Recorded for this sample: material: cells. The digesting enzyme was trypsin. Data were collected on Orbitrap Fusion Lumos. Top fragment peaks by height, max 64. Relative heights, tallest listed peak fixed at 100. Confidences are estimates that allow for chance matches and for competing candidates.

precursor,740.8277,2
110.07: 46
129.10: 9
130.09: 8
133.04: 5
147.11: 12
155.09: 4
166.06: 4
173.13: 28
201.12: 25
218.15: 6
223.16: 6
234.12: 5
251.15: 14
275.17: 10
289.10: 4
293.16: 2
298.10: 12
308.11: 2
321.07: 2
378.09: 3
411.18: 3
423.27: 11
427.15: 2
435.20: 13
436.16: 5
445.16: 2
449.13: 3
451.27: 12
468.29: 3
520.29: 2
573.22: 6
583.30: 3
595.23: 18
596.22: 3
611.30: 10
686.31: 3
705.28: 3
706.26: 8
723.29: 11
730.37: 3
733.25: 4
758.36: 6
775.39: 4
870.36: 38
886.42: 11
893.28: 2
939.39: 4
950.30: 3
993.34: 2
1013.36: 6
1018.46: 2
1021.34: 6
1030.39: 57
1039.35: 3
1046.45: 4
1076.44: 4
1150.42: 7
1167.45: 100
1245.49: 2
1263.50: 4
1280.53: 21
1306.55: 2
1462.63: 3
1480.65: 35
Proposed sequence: SLLHC(cam)FQC(cam)C(cam)GAK (very strong)
Precursor mass error: -0.9 ppm
Matched intensity: 89%
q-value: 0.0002
Observed mass: 1479.641 Da
Fragment ions: 147.11 -> y1, 218.15 -> y2, 275.17 -> y3, 435.20 -> y4, 595.23 -> y5, 723.29 -> y6, 870.36 -> y7, 1030.39 -> y8, 1167.45 -> y9, 1280.53 -> y10, 201.12 -> b2, 451.27 -> b4, 611.30 -> b5, 758.36 -> b6, 886.42 -> b7, 1046.45 -> b8, 1263.50 -> b10, 129.10 -> y1-H2O, 130.09 -> y1-NH3, 706.26 -> y6-NH3, 1013.36 -> y8-NH3, 1150.42 -> y9-NH3, 1245.49 -> b10-H2O, 173.13 -> a2, 423.27 -> a4, 583.30 -> a5, 730.37 -> a6, 1018.46 -> a8, 1480.65 -> p, 223.16 -> LH-CO internal, 251.15 -> LH internal, 289.10 -> QC(cam) internal, 298.10 -> HC(cam) internal, 308.11 -> C(cam)F internal, 321.07 -> C(cam)C(cam) internal, 378.09 -> C(cam)C(cam)G internal, 411.18 -> LHC(cam) internal, 445.16 -> HC(cam)F internal, 449.13 -> QC(cam)C(cam) internal, 573.22 -> HC(cam)FQ internal, 110.07 -> Imm-H, 133.04 -> Imm-C(cam)